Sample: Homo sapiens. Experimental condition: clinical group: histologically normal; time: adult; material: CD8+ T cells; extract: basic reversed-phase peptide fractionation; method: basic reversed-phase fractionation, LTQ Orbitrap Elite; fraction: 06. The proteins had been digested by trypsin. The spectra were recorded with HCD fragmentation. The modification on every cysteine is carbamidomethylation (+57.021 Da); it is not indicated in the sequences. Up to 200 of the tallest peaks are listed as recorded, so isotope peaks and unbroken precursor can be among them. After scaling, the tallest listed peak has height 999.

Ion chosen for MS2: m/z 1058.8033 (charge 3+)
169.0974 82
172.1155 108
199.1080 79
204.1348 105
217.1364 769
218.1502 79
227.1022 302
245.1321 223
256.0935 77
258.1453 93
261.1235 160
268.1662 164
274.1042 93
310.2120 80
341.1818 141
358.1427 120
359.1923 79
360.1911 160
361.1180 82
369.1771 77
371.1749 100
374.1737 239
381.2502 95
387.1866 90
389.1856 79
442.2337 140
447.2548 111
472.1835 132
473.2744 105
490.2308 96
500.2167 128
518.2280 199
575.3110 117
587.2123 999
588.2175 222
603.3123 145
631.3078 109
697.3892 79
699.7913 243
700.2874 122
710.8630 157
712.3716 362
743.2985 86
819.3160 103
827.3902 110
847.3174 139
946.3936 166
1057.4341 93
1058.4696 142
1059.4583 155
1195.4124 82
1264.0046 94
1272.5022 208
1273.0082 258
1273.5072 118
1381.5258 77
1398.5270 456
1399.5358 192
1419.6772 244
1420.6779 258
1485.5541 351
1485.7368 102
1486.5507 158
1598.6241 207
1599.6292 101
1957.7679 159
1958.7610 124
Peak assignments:
- 204.1348: y2
- 447.2548: y4
- 575.3110: y5
- 712.3716: y6
- 827.3902: y7
- 699.7913: y12 2+
- 743.2985: y13 2+
- 245.1321: b2
- 374.1737: b3
- 518.2280: b5
- 631.3078: b6
- 1381.5258: y12-NH3
- 1264.0046: y22-NH3 2+
- 500.2167: b5-H2O
- 217.1364: a2
- 490.2308: a5
- 603.3123: a6
- 256.0935: internal ESG-H2O
- 258.1453: internal SGL
- 268.1662: internal GLP
- 274.1042: internal ESG
- 358.1427: internal PEM
- 360.1911: internal PYV
- 361.1180: internal MND
- 387.1866: internal LESG
- 472.1835: internal PEMN
- 473.2744: internal PYVL
- 587.2123: internal PEMND
- 588.2175: internal PEMND isotope
- 700.2874: y12 2+ isotope
What it could be:
- MLESGLPEMNDPYVLSPEDDDDHQKDGK: probable, 90%
Mods: none
Matched intensity: 50%
Bond coverage: 11 of 27
Protein: Zinc finger protein 384 (ZNF384, Q8TF68)
Residues: 199-226
Precursor neutral mass: 3173.388 Da
Order not shown by the fragments: M1-L2, S4-G5, P7-L15, P17-D21, K25-D26, G27-K28